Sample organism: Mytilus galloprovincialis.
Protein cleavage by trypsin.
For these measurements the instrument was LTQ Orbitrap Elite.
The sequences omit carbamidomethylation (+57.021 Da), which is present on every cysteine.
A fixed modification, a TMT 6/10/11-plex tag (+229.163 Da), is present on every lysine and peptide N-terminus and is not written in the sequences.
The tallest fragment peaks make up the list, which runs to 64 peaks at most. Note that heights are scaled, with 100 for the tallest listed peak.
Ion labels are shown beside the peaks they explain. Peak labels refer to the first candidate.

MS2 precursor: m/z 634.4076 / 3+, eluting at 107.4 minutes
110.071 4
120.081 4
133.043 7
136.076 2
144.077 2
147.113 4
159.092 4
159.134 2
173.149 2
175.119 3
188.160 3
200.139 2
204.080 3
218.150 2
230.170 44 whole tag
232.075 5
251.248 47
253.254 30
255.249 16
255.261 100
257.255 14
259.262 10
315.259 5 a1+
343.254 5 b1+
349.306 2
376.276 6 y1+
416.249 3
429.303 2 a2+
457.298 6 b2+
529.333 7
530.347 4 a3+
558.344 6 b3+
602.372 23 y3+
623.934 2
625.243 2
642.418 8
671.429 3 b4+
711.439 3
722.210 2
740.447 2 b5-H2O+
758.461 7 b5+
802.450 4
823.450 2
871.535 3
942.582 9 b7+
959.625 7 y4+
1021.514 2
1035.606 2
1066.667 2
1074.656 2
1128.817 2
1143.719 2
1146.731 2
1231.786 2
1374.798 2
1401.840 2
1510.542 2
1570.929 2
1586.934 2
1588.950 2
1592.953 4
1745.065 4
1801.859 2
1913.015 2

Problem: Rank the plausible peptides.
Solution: LNTISLAKPEK, secure